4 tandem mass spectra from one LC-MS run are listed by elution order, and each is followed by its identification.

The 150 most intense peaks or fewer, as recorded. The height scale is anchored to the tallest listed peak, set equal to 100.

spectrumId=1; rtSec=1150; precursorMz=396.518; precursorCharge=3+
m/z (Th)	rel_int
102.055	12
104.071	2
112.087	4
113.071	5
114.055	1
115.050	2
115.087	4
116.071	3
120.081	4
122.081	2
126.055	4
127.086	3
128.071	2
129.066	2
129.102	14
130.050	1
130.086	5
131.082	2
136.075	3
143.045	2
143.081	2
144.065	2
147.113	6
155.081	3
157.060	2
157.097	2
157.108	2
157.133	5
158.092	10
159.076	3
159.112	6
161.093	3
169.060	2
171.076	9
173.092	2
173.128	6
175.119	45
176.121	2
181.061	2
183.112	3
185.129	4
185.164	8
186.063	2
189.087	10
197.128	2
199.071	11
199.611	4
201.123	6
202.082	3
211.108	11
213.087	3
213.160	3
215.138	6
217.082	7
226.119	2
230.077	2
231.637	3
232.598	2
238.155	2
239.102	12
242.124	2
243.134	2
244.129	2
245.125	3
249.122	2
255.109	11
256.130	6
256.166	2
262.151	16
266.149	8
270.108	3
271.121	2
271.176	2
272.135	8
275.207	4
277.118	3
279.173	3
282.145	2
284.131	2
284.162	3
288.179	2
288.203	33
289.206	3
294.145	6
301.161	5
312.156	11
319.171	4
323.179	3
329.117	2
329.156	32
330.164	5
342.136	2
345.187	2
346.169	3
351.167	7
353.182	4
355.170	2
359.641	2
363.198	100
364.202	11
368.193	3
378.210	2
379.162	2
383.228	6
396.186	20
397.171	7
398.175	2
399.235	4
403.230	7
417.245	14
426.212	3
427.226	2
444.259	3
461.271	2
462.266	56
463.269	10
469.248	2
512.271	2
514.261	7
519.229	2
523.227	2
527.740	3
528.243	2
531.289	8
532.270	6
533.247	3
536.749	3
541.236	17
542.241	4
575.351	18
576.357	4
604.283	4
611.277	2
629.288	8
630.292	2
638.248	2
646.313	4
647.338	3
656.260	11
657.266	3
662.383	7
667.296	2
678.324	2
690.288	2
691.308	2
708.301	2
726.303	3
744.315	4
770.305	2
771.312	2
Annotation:
y1+ +R: 175.12
y2+ +L: 288.20
y3+ +E: 417.25
y4+ +N: 531.29
y4++: 266.15
y5+ +D: 646.31
b2+ +DR: 272.14
b3+ +G: 329.16
b4+ +P: 426.21
b5+ +D: 541.24
b5++: 271.12
b6+ +D: 656.26
b7+ +N: 770.31
y1-H2O+: 157.11
y1-NH3+: 158.09
y2-NH3+: 271.18
y3-H2O+: 399.24
y4-NH3+: 514.26
y5-NH3+: 629.29
y6-NH3+: 744.32
b2-NH3+: 255.11
b5-H2O+: 523.23
b6-H2O+: 638.25
a3+: 301.16
prec+++: 396.19
int GPD: 270.11
imm. E: 102.06
imm. R-NH3: 112.09
y1+ 13C: 176.12
y2+ 13C: 289.21
b5+ 13C: 542.24
y5-NH3+ 13C: 630.29
b6+ 13C: 657.27
b7+ 13C: 771.31
Candidate peptides: {"DRGPDDNELR with an M+1 precursor": "very likely, 90%"}
Share of listed intensity explained: 33% | Residues the ladder does not order: D1-R2

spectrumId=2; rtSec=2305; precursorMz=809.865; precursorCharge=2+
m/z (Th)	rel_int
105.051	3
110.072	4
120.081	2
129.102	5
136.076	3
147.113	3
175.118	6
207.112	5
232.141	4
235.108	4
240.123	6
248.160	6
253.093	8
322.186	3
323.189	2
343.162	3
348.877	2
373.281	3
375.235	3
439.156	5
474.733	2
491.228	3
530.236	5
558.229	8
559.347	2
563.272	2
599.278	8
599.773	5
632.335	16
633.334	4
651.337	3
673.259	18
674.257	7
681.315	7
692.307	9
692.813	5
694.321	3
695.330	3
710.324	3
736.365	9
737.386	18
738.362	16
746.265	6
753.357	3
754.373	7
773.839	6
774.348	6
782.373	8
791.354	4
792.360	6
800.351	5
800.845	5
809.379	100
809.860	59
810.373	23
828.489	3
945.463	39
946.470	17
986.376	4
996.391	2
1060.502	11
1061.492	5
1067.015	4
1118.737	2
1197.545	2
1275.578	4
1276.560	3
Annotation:
y1+ +R: 175.12
y3+ +SI: 375.24
y6+ +GAE: 632.34
y9+ +PTD: 945.46
y10+ +D: 1060.50
y11+ +H: 1197.55
y11++: 599.28
y13++ +GE: 692.31
y14++ +Y: 773.84
b2+ +AY: 235.11
b5+ +GEH: 558.23
b6+ +D: 673.26
b9+ +PTD: 986.38
a2+: 207.11
a5+: 530.24
prec-H2O++: 800.35
int HD: 253.09
int GEHD: 439.16
imm. H: 110.07
imm. Y: 136.08
y6+ 13C: 633.33
b6+ 13C: 674.26
y13++ 13C: 692.81
y14++ 13C: 774.35
prec-H2O++ 13C: 800.85
y9+ 13C: 946.47
Candidate peptides: {"AYGEHDPTDGAESIR with an M+1 precursor": "near certain, 99%"}
Share of listed intensity explained: 37% | Residues the ladder does not order: G3-E4, P7-D9, G10-E12, S13-I14

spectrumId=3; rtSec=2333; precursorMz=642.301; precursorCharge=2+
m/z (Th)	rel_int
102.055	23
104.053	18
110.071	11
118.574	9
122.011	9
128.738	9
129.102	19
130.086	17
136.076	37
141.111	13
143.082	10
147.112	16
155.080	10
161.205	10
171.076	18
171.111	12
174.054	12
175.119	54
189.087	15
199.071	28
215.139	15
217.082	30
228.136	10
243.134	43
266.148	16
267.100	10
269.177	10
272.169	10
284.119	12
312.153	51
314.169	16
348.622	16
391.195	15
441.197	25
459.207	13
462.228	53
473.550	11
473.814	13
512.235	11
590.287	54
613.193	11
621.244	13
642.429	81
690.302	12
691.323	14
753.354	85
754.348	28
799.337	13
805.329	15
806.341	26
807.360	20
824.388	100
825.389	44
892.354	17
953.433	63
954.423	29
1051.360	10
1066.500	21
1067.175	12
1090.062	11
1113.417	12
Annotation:
y1+ +R: 175.12
y3+ +SE: 391.20
y4+ +A: 462.23
y5+ +Q: 590.29
y6+ +Y: 753.35
y7+ +A: 824.39
y8+ +E: 953.43
y9+ +L: 1066.50
b2+ +ES: 217.08
b4+ +LE: 459.21
y7-NH3+: 807.36
b2-H2O+: 199.07
b3-H2O+: 312.15
b4-H2O+: 441.20
b5-H2O+: 512.24
a1+: 102.06
a2+: 189.09
int LE-CO: 215.14
int LE: 243.13
int LEA: 314.17
imm. Y: 136.08
y7+ 13C: 825.39
Candidate peptides: {"ESLEAYQASER with an M+1 precursor": "near certain, 99%"}
Share of listed intensity explained: 57% | Residues the ladder does not order: E1-S2, S9-E10

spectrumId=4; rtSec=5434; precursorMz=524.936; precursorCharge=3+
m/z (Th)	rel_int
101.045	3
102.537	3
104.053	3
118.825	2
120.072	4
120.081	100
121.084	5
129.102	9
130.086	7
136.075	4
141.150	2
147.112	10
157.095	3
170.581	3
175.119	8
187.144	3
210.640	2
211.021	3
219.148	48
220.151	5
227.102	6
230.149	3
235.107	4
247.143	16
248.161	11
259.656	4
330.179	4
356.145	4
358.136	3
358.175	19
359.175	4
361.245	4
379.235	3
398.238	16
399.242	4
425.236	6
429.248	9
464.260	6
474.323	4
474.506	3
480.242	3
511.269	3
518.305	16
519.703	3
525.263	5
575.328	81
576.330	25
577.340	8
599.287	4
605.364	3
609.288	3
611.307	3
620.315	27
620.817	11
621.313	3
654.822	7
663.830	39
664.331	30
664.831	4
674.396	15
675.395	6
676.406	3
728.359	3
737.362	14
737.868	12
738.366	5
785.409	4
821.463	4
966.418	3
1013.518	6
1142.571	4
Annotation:
y1+ +K: 147.11
y2+ +T: 248.16
y3+ +L: 361.25
y4+ +I: 474.32
y5+ +M: 605.36
y9+: 1013.52
y10+ +E: 1142.57
y11++ +P: 620.32
y12++ +S: 663.83
y13++ +F: 737.36
b2+ +VF: 247.14
y1-H2O+: 129.10
y1-NH3+: 130.09
y2-H2O+: 230.15
y11-H2O++: 611.31
y12-H2O++: 654.82
y13-H2O++: 728.36
a2+: 219.15
int PE: 227.10
int FS: 235.11
int AMIL: 429.25
imm. M: 104.05
imm. F: 120.08
imm. F 13C: 121.08
a2+ 13C: 220.15
y11++ 13C: 620.82
y11++ 13C2: 621.31
y12++ 13C: 664.33
y12++ 13C2: 664.83
y13++ 13C: 737.87
y13++ 13C2: 738.37
Candidate peptides: {"VFSPEEVSAMILTK plus a sodium ion in place of a proton (+21.982 Da), site not determined": "very likely, 90%"}

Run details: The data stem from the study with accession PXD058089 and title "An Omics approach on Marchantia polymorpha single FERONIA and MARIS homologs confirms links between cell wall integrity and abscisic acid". The sample analysed here came from Marchantia polymorpha. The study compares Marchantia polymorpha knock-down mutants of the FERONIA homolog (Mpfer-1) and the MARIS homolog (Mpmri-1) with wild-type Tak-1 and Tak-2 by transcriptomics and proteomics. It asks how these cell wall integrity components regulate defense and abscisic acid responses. Conditions of this sample: run type: fraction series; material: thallus with rhizoids; pooled conditions: Tak-1, Tak-2, Mpfer-1, Mpmri-1; extract: strong cation exchange fractionation; fraction: SCX fraction 6. The proteins had been digested by trypsin. The spectra come from Q Exactive Plus, and fragmentation was by HCD.